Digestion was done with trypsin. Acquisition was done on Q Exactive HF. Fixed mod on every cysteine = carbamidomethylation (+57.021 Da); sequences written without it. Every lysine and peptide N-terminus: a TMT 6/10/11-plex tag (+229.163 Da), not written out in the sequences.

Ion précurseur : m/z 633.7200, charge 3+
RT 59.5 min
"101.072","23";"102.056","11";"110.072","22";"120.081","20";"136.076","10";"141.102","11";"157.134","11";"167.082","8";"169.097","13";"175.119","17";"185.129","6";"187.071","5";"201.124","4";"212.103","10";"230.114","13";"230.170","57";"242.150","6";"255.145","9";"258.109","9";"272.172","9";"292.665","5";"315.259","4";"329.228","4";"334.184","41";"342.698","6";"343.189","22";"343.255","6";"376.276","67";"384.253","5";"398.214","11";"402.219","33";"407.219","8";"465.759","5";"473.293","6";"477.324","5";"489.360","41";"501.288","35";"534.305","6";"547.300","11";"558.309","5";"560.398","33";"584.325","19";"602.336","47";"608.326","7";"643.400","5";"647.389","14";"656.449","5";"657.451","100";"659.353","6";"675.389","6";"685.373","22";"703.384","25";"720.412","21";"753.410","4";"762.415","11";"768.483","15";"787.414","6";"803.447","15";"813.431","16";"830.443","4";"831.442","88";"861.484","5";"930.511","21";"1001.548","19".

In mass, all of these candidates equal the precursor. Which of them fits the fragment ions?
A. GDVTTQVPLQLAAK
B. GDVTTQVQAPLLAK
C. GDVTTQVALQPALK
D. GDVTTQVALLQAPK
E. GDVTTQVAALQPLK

C: GDVTTQVALQPALK. Matches among the b and y ions: 7 for A, 8 for B, 12 for C, 8 for D and 9 for E.

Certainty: high
Matched peaks: 376.276 y1, 489.360 y2, 560.398 y3, 657.451 y4, 329.228 y4++, 402.219 b2, 501.288 b3, 602.336 b4, 703.384 b5, 831.442 b6, 930.511 b7, 1001.548 b8, 768.483 y5-NH3, 584.325 b4-H2O, 685.373 b5-H2O, 813.431 b6-H2O, 473.293 a3, 675.389 a5, 803.447 a6, 141.102 int(PA-CO), 157.134 int(AL-CO), 169.097 int(PA), 185.129 int(AL), 201.124 int(VT), 212.103 int(TQ-H2O), 230.114 int(TQ), 242.150 int(LQ), 101.072 Imm-Q, 230.170 intact tag